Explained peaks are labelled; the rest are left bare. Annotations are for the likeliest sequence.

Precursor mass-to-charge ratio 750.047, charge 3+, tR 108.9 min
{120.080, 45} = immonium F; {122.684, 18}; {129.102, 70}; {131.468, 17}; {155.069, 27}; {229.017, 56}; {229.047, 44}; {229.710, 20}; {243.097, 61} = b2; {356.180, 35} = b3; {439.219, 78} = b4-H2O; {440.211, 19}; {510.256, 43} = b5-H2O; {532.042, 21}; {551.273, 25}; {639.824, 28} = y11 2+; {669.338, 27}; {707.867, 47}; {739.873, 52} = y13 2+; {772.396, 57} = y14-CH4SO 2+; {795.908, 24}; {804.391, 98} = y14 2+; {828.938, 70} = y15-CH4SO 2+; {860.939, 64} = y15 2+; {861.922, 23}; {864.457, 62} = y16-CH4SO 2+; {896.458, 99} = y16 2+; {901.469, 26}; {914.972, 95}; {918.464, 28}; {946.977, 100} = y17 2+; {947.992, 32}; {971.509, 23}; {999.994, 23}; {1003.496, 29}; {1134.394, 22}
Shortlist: {"(ac)-AELTALESLIEM(ox)GFPRGRAE": 0.90}
Modified residues: acetylation on the N-terminus and oxidation on M12
Elemental formula: C97H158N26O33S
Intensity explained: 55%
Bond coverage: 7 of 19
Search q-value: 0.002
Source protein: UBX domain-containing protein 1 (UBXN1, Q04323)
Measured neutral mass: 2247.119 Da
Order taken from the database: A1-E2, S8-L9, I10-E20

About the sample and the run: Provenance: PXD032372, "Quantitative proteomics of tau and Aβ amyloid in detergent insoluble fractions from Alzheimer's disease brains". Source organism: Homo sapiens. Proteolysis: Lys-N. Fragment spectra were generated by HCD and measured on Orbitrap Eclipse.